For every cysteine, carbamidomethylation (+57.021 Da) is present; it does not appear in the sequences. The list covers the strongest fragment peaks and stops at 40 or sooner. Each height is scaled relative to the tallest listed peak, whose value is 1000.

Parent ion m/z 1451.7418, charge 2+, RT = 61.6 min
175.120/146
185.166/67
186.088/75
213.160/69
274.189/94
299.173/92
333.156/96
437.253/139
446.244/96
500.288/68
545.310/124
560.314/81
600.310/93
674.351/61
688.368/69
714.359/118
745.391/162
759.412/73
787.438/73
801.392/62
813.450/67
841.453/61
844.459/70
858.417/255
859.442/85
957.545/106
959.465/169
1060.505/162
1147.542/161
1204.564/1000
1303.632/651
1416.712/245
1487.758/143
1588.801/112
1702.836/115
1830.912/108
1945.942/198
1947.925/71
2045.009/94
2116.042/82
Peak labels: {"y11": 1204.564, "y12": 1303.632, "y7": 858.417, "y13": 1416.712, "y18": 1945.942, "y8": 959.465, "y9": 1060.505, "y10": 1147.542, "y1": 175.120, "y14": 1487.758, "y3": 437.253, "b5": 545.310, "y5": 714.359, "y16": 1702.836, "y15": 1588.801, "y17": 1830.912, "b9": 957.545, "GQF internal": 333.156, "IGQF internal": 446.244, "y19": 2045.009, "y2": 274.189, "y4": 600.310, "IGQ internal": 299.173, "y20": 2116.042, "GQ internal": 186.088, "b7": 787.438, "b2": 213.160, "a2": 185.166, "y6": 801.392, "b8-NH3": 841.453}
Leading candidate: VIGQFLEAVDQNTAIVGSTTGSNYYVR 99%
Mods: none
Precursor mass error: +6.3 ppm
Share of listed intensity explained: 86%
Cleavages seen: 22 of 26
From protein: 26S proteasome regulatory subunit 6B (PSMC4, P43686)
Protein's organism: Homo sapiens
Order taken from the database: V1-I2, G3-F5, L6-E7

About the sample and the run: The sample was obtained from Homo sapiens. Fragmented by HCD.